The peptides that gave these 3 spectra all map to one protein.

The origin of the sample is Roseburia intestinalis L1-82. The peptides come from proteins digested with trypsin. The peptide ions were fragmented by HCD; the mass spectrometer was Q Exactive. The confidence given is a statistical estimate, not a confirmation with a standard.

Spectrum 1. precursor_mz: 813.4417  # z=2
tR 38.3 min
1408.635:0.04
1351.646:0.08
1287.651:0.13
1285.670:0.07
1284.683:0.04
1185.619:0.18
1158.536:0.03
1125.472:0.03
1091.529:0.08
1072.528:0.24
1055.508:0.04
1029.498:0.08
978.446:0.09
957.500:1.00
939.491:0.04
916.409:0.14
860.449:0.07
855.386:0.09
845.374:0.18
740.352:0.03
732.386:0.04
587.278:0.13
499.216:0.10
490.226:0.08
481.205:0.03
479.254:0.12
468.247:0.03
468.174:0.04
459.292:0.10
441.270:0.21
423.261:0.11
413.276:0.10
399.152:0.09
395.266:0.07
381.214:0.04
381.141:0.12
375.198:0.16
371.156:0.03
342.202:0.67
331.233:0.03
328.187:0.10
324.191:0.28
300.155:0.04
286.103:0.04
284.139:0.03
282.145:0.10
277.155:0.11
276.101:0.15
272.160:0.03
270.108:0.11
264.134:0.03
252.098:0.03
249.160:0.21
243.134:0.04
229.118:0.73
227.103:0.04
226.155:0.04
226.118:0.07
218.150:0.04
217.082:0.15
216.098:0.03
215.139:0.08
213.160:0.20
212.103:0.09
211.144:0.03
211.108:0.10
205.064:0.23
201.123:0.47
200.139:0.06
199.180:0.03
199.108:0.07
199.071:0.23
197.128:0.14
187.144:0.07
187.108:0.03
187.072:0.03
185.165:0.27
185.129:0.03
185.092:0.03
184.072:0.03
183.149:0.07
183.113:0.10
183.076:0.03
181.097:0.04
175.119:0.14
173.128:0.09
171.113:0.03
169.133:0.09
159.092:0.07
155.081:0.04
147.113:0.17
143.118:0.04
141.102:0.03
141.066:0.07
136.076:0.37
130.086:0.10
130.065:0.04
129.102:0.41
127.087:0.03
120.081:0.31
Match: EVLVIDPGASADQLAK (very high, 99%)
Fragment assignments: y1 = 147.113, y2 = 218.150, y3 = 331.233, y4 = 459.292, y7 = 732.386, y9 = 860.449, y10 = 957.500, y10++ = 479.254, y11 = 1072.528, y12 = 1185.619, y13 = 1284.683, b2 = 229.118, b3 = 342.202, b4 = 441.270, y1-H2O = 129.102, y1-NH3 = 130.086, y2-H2O = 200.139, y10-H2O = 939.491, y11-NH3 = 1055.508, b2-H2O = 211.108, b3-H2O = 324.191, b4-H2O = 423.261, a2 = 201.123, a4 = 413.276, int(PG-CO) = 127.087, int(PG) = 155.081, int(LA) = 185.129, int(VL-CO) = 185.165, int(AD) = 187.072, int(VL) = 213.160, int(GAS) = 216.098, int(PGA) = 226.118, int(DPG) = 270.108, int(VID) = 328.187, int(PGASAD) = 499.216

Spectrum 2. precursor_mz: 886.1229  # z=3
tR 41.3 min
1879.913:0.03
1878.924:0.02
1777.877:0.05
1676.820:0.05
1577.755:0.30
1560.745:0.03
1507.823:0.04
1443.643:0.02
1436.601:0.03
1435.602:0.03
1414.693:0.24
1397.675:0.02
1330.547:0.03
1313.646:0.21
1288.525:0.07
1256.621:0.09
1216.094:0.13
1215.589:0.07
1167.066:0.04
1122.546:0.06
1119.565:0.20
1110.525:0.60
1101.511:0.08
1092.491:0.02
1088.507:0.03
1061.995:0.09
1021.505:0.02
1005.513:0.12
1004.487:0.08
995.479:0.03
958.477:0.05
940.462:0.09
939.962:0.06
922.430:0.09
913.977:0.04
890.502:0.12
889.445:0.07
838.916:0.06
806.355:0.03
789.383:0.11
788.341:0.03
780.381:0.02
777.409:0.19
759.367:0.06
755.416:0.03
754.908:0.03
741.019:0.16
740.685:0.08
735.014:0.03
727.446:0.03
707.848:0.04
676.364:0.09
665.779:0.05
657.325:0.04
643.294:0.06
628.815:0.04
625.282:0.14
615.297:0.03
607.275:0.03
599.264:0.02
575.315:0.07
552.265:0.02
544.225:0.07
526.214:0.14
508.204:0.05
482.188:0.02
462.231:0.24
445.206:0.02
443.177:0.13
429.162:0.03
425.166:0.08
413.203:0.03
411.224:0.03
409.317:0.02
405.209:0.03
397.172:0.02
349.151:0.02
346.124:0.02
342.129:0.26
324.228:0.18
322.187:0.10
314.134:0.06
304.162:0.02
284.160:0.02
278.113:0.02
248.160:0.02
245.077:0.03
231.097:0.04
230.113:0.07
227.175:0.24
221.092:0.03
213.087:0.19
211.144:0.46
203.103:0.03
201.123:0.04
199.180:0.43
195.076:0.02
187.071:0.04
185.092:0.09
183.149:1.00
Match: LLPLPDETTVYTGHNDITTIGTER (very high, 99%)
Fragment assignments: y2 = 304.162, y3 = 405.209, y4 = 462.231, y5 = 575.315, y6 = 676.364, y7 = 777.409, y8 = 890.502, y9 = 1005.513, y10 = 1119.565, y11 = 1256.621, y11++ = 628.815, y12 = 1313.646, y12++ = 657.325, y13 = 1414.693, y13++ = 707.848, y14 = 1577.755, y14++ = 789.383, y15 = 1676.820, y15++ = 838.916, y16 = 1777.877, y16++ = 889.445, y17 = 1878.924, y17++ = 939.962, y18++ = 1004.487, y19++ = 1061.995, y20++ = 1110.525, y21++ = 1167.066, y22++ = 1215.589, b2 = 227.175, b3 = 324.228, y4-NH3 = 445.206, y13-NH3 = 1397.675, y14-H2O++ = 780.381, y18-H2O++ = 995.479, y20-H2O++ = 1101.511, a2 = 199.180, int(LP-CO) = 183.149, int(PD-CO) = 185.092, int(TV) = 201.123, int(TT) = 203.103, int(LP) = 211.144, int(PD) = 213.087, int(ET) = 231.097, int(DE) = 245.077, int(PDE) = 342.129, int(DET) = 346.124, int(PDET) = 443.177, int(PDETT) = 544.225, int(PLPDE) = 552.265, int(PDETTV) = 643.294, y17++ iso1 = 940.462, y22++ iso1 = 1216.094, y17 iso1 = 1879.913

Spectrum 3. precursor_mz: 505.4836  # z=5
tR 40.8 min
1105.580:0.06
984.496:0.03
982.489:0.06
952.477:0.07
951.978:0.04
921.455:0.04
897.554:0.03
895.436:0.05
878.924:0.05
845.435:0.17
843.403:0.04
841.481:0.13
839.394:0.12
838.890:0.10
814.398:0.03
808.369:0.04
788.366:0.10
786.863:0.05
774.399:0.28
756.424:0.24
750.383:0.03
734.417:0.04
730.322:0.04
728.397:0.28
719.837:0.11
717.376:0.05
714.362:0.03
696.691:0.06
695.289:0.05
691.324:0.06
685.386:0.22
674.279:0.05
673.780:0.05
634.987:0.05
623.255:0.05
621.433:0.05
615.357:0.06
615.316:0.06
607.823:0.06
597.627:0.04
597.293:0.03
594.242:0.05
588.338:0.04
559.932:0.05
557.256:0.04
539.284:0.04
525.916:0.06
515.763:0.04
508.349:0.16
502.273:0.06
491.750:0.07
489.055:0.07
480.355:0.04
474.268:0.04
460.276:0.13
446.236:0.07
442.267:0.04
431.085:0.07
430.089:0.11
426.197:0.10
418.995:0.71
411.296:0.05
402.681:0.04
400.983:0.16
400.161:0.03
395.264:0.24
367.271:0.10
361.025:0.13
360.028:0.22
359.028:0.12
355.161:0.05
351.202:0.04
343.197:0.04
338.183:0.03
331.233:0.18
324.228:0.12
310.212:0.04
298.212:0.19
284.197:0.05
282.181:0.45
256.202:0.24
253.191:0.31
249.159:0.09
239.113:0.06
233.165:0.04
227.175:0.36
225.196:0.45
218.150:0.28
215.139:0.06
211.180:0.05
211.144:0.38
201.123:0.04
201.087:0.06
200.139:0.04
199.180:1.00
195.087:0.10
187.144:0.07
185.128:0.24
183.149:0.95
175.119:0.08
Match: LIPIAILLTHGHFDHAGGAEELAK (very high, 99%)
Fragment assignments: y2 = 218.150, y3 = 331.233, y4 = 460.276, y7 = 717.376, y8 = 774.399, y9 = 845.435, y10 = 982.489, y10++ = 491.750, y13++ = 691.324, y14++ = 719.837, y15++ = 788.366, y15+++ = 525.916, y16++ = 838.890, y17++ = 895.436, y17+++ = 597.293, y18++ = 951.978, y18+++ = 634.987, b2 = 227.175, b3 = 324.228, b5 = 508.349, b6 = 621.433, y2-H2O = 200.139, y2-NH3 = 201.123, y4-H2O = 442.267, a2 = 199.180, a5 = 480.355, int(PIA) = 282.181, int(IAI) = 298.212, int(IPIA) = 395.264, int(HFD) = 400.161, int(IAIL) = 411.296, y17+++ iso1 = 597.627, y16++ iso1 = 839.394, y18++ iso1 = 952.477

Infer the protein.
Hydroxyacylglutathione hydrolase GloC (gloC, C7G701).

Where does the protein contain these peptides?
EVLVIDPGASADQLAK (28-43), LIPIAILLTHGHFDHAGGAEELAK (50-73), LLPLPDETTVYTGHNDITTIGTER (180-203).

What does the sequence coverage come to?
Coverage = 64/209 residues = 31%.